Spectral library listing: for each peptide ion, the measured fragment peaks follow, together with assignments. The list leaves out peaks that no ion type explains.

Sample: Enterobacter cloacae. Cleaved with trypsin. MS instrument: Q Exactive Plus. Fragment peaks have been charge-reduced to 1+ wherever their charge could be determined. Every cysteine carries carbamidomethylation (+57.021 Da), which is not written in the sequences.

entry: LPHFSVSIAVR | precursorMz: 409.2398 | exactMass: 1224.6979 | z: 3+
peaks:
86.10  100 <Imm-L/I>
110.07  25 <Imm-H>
112.09  2 <Imm-R-NH3>
120.08  19 <Imm-F>
143.12  5 <internal-AV-CO>
158.09  5 <y(1)-NH3>
171.11  3 <internal-AV>
173.13  19 <internal-SI-CO>
175.12  30 <y(1)>
183.11  2 <internal-SI-H2O>
201.12  6 <internal-SI>
207.12  2 <internal-PH-CO>
211.14  3 <b(2)>
235.12  15 <internal-PH>
272.16  2 <internal-SIA>
274.19  12 <y(2)>
285.14  10 <internal-HF>
330.19  4 <b(3)-H2O>
345.23  79 <y(3)>
348.20  6 <b(3)>
372.17  3 <internal-HFS>
382.19  2 <internal-PHF>
458.31  28 <y(4)>
469.22  5 <internal-PHFS>
495.27  4 <b(4)>
508.29  2 <y(9)^2+>
527.33  2 <y(5)-H2O>
545.34  42 <y(5)>
564.29  6 <b(5)-H2O>
655.32  4 <internal-PHFSVS>
663.37  2 <b(6)-H2O>
731.44  2 <y(7)>
750.39  6 <b(7)-H2O>
768.40  4 <b(7)>
878.51  3 <y(8)>
How sure: secure, 99%